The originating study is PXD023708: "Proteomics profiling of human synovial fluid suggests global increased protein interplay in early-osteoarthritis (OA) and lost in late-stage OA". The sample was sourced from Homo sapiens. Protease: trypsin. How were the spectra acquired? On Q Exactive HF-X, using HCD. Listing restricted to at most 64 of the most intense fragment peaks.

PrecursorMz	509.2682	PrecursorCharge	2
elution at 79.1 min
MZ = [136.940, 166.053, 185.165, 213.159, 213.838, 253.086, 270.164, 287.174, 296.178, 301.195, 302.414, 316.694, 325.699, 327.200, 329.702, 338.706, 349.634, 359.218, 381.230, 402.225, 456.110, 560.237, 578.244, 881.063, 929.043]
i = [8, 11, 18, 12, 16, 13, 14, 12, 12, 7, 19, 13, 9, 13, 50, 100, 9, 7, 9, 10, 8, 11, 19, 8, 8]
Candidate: VINLPLDSM(+15.99) (prob. 99%)
Mods: oxidation on M9
Monoisotopic mass: 1016.5212 Da
Mass error: +0.6 ppm
Explained intensity: 23%
Species: Homo sapiens
Assigned peaks: y(5)+ at 578.244; a(2)+ at 185.165; b(3)+ at 327.200; y(2)+ at 253.086; b(2)+ at 213.159; y(1)+ at 166.053; y(5)-H2O+ at 560.237